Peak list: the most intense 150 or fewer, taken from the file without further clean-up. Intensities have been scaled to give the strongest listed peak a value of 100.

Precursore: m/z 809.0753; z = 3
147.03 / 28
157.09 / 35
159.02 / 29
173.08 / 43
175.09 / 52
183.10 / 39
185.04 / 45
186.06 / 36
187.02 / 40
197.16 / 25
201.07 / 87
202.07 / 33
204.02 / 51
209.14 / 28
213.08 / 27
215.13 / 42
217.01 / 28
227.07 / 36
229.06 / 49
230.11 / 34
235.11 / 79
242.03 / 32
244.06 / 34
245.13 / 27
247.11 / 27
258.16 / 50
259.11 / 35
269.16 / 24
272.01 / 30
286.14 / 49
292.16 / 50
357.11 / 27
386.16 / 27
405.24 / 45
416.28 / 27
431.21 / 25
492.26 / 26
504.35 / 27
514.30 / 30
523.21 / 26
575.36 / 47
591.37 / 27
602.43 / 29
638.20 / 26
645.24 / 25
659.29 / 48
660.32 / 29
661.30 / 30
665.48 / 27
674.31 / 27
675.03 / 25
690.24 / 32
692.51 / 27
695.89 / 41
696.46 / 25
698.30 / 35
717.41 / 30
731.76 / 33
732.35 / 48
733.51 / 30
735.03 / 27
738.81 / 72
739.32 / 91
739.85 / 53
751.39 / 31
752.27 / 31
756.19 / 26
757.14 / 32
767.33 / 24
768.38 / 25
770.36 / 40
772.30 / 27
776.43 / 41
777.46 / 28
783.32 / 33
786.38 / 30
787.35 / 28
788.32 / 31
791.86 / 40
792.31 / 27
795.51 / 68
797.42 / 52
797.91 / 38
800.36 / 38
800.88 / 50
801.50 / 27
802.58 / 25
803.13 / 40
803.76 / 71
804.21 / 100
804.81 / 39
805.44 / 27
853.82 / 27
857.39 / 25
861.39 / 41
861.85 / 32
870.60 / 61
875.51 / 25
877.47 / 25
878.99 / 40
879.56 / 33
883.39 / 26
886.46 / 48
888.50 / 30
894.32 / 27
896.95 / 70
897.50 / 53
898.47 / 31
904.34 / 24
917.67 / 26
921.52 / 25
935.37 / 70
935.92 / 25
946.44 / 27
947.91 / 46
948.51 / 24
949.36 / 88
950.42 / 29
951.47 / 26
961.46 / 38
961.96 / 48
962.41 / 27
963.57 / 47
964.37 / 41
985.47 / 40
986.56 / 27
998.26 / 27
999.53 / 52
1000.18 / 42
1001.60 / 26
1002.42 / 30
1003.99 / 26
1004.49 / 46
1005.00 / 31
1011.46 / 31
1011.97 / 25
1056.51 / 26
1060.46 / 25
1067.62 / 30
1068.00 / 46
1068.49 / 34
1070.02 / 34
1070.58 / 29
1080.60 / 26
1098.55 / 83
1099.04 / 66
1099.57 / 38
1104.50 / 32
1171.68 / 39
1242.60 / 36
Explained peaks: [(739.32, "y14^2+"), (949.36, "b8"), (292.16, "b2"), (659.29, "y7"), (886.46, "y9"), (405.24, "b3"), (770.36, "b13^2+"), (985.47, "y10"), (803.13, "prec-H2O^3+"), (1171.68, "y11"), (961.46, "y18^2+ or b17^2+"), (1242.60, "y12"), (690.24, "y13^2+"), (1067.62, "y20^2+"), (950.42, "b8 M+1"), (159.02, "imm W"), (147.03, "y1"), (504.35, "b4"), (986.56, "y10 M+1"), (1080.60, "b20-H2O^2+"), (431.21, "y4-NH3")]
Peptide: YKLVDNTDPHAWVVQGPGGE[Methyl]TK 0.85; or none of these 0.15
Modifications: methylation on E20; Precursor error: -1.4 ppm; From protein: Envoplakin (EVPL, Q92817); Order not fixed by the main ion series: Y1-K2, D5-D8, V14-Q15, G16-T21

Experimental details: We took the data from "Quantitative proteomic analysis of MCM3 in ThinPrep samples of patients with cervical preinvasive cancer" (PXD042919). The sample was taken from Homo sapiens. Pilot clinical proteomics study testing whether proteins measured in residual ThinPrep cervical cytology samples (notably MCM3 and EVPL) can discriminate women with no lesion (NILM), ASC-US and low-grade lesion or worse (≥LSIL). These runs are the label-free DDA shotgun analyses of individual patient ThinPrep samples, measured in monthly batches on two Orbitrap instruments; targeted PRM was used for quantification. Recorded for this sample: material: cervical cytology cells (ThinPrep liquid-based sample); method: Orbitrap Fusion, DDA. Peptides were generated by digestion with trypsin. Fragment masses are of low resolution, good to about 0.5 m/z.